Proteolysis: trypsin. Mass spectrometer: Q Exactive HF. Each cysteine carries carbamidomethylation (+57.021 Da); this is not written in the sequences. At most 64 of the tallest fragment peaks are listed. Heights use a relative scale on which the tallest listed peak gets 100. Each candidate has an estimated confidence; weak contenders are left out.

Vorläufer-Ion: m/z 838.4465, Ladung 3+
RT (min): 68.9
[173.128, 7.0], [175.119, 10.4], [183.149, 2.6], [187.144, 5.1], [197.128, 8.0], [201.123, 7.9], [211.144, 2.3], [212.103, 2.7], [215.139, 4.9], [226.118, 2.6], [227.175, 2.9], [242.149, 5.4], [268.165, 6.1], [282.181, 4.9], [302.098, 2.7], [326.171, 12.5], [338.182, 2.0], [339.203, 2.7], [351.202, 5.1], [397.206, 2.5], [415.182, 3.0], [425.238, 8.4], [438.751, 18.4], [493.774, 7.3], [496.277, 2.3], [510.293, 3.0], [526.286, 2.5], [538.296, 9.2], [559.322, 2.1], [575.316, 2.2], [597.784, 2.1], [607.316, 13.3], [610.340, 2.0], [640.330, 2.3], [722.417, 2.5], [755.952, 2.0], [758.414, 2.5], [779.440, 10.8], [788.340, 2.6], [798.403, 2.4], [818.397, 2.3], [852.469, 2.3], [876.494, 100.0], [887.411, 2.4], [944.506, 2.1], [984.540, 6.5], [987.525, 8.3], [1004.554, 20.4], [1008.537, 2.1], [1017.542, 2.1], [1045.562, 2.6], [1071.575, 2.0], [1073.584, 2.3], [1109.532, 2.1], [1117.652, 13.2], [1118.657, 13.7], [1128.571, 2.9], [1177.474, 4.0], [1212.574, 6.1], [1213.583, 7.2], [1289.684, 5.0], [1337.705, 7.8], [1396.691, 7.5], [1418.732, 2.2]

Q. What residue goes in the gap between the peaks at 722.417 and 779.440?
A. The gap comes to 57.023. The residue that fits is glycine (G), residue mass 57.021.

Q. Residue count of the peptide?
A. 24 amino acid residues.

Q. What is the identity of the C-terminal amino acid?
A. Arginine, R.

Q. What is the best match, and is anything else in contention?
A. ALPVEVTNGTLEGDIQPGLATVYR, probability 99%

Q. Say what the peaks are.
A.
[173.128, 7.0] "internal VT-CO", [175.119, 10.4] "y1", [183.149, 2.6] "internal LP-CO", [187.144, 5.1] "internal TL-CO", [197.128, 8.0] "internal PV", [201.123, 7.9] "internal VT", [211.144, 2.3] "internal LP", [212.103, 2.7] "?", [215.139, 4.9] "internal TL", [226.118, 2.6] "internal QP", [227.175, 2.9] "?", [242.149, 5.4] "internal IQ", [268.165, 6.1] "internal PGL", [282.181, 4.9] "b3", [302.098, 2.7] "internal EGD", [326.171, 12.5] "internal PVE", [338.182, 2.0] "y2", [339.203, 2.7] "internal IQP", [351.202, 5.1] "?", [397.206, 2.5] "?", [415.182, 3.0] "internal LEGD", [425.238, 8.4] "internal PVEV", [438.751, 18.4] "y8++", [493.774, 7.3] "y9-H2O++", [496.277, 2.3] "?", [510.293, 3.0] "b5", [526.286, 2.5] "internal PVEVT", [538.296, 9.2] "y4", [559.322, 2.1] "y10++", [575.316, 2.2] "?", [597.784, 2.1] "?", [607.316, 13.3] "?", [610.340, 2.0] "?", [640.330, 2.3] "internal PVEVTN", [722.417, 2.5] "y6", [755.952, 2.0] "?", [758.414, 2.5] "?", [779.440, 10.8] "y7", [788.340, 2.6] "?", [798.403, 2.4] "?", [818.397, 2.3] "?", [852.469, 2.3] "?", [876.494, 100.0] "y8", [887.411, 2.4] "?", [944.506, 2.1] "?", [984.540, 6.5] "?", [987.525, 8.3] "y9-NH3", [1004.554, 20.4] "y9", [1008.537, 2.1] "?", [1017.542, 2.1] "?", [1045.562, 2.6] "?", [1071.575, 2.0] "?", [1073.584, 2.3] "?", [1109.532, 2.1] "?", [1117.652, 13.2] "?", [1118.657, 13.7] "?", [1128.571, 2.9] "?", [1177.474, 4.0] "?", [1212.574, 6.1] "?", [1213.583, 7.2] "?", [1289.684, 5.0] "y12", [1337.705, 7.8] "?", [1396.691, 7.5] "b14", [1418.732, 2.2] "y13"

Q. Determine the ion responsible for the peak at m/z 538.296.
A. mz=538.296; ion=y4; description=the last 4 residues (TVYR), charge 1+